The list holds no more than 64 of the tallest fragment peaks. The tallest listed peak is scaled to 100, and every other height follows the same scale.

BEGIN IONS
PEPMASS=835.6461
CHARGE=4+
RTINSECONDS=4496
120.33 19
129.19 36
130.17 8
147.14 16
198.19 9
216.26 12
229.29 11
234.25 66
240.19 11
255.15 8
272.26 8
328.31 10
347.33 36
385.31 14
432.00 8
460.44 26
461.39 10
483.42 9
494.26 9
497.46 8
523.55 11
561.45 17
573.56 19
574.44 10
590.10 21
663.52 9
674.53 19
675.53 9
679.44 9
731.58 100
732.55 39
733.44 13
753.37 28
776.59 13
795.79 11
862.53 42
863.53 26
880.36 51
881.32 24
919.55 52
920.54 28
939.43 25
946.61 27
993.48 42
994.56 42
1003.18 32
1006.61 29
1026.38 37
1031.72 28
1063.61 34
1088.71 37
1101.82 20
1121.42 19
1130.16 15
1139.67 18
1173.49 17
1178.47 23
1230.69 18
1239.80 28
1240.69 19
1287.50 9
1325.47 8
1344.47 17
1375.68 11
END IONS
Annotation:
147.14 → y1
234.25 → y2
347.33 → y3
573.56 → y5
674.53 → y6
731.58 → y7
862.53 → y8
432.00 → y8^2+
919.55 → y9
1006.61 → y10
1063.61 → y11
1173.49 → y24^2+
561.45 → b5
946.61 → b17^2+
1003.18 → b18^2+
1031.72 → b19^2+
1088.71 → b21^2+
1239.80 → b25^2+
129.19 → y1-H2O
216.26 → y2-H2O
240.19 → b2-H2O
328.31 → b3-NH3
1130.16 → b22-H2O^2+
1230.69 → b25-H2O^2+
460.44 → y4 or y9^2+
574.44 → y5 isotope
675.53 → y6 isotope
732.55 → y7 isotope
863.53 → y8 isotope
920.54 → y9 isotope
Possible sequences:
#1 KESESCDCLQGFQLTH[+15.9949]S[-18.0106]LGGGTGSGMGTLLISK	40%
#2 something unlisted	60%
Neutral mass: 3338.555 Da

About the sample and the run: The biological source of the sample is Homo sapiens. Conditions of this sample: strain: HEK; material: cell lysate; extract: GFP-Trap immunoprecipitation, on-bead trypsin/LysC digest; time: 2 days after transfection. Digestion protease: trypsin. Precursors were fragmented using HCD; instrument: Orbitrap Fusion. MS2 resolution: low (0.5 m/z tolerance).